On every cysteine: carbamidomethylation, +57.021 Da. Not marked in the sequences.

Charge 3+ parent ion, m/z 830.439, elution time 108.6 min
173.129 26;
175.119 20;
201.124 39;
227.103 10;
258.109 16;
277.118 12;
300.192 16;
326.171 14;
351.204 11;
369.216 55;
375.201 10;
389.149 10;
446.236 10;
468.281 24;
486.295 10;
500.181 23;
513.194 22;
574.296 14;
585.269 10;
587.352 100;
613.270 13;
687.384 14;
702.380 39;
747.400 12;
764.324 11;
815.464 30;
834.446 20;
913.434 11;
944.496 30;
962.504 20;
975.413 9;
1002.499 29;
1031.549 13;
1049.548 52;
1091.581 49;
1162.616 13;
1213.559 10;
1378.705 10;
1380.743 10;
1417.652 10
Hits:
1) SLVSVPEGNDISSIFELDPTTLR, 0.90
Modifications: none
Calculated mass: 2488.2697 Da
Protein's organism: Mus musculus
Measured neutral mass: 2488.295 Da
Termini: one end was not made by the enzyme
Residues the ladder does not order: S1-L2, S4-V5, P6-I14, F15-E16, P19-L22
Peak annotations: y(5) at 587.352; b(4)-H2O at 369.216; y(9) at 1091.581; y(6) at 702.380; b(2) at 201.124; y(7) at 815.464; y(18) 2+ at 1002.499; a(2) at 173.129; b(5)-H2O at 468.281; internal PEGND at 513.194; y(1) at 175.119; b(3) at 300.192; internal VPE at 326.171; internal FE at 277.118; internal PE at 227.103; b(5) at 486.295

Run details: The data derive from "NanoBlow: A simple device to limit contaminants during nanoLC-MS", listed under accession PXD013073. The sample analysed here came from Mus musculus. Experimental condition: material: brain tryptic digest; dose: 100 ng peptide injected. Cleaved with trypsin. Fragment spectra were generated by HCD and measured on Q Exactive.